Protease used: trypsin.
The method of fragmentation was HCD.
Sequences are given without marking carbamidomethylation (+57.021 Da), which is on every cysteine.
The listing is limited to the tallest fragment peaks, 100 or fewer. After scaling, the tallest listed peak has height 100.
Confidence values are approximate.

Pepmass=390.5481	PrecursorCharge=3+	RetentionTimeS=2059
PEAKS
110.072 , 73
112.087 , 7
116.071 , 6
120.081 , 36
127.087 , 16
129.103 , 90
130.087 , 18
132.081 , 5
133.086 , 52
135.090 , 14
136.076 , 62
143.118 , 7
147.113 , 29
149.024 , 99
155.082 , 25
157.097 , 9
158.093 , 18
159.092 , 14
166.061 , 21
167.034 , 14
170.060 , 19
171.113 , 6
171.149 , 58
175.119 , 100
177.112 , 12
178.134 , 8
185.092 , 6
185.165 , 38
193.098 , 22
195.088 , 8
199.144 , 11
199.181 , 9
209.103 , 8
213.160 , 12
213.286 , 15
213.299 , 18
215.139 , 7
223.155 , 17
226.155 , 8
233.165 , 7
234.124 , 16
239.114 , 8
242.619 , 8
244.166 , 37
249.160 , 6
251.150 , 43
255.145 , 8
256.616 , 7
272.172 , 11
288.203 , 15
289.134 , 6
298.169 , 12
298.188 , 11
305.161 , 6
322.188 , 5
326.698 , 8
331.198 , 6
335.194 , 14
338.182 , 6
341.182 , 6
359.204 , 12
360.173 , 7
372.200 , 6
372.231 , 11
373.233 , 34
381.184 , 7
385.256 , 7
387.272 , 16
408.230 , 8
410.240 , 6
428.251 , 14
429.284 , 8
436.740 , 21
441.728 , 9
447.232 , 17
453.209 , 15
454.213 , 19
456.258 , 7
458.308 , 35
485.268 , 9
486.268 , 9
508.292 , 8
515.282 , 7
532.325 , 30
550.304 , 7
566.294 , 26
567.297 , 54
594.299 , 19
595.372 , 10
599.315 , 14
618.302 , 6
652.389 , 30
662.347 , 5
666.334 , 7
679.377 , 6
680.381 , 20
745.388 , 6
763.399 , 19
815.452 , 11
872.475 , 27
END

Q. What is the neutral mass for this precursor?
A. The value is 1168.622 Da, the product of (m/z − 1.00728) and 3.

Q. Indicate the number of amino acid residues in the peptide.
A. The peptide is 11 residues long.

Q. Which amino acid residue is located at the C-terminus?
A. Residue: lysine (K).

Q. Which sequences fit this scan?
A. GVLHTFSPSPK
Probability correct: 99%

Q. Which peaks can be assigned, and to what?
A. 110.072 = imm(H), 120.081 = imm(F), 129.103 = a_2, 130.087 = y_1-NH3, 147.113 = y_1, 157.097 = b_2, 226.155 = y_2-H2O, 244.166 = y_2, 331.198 = y_3, 410.240 = y_4-H2O, 428.251 = y_4, 441.728 = y_8-H2O++, 508.292 = b_5, 515.282 = y_5, 662.347 = y_6, 745.388 = y_7-H2O, 763.399 = y_7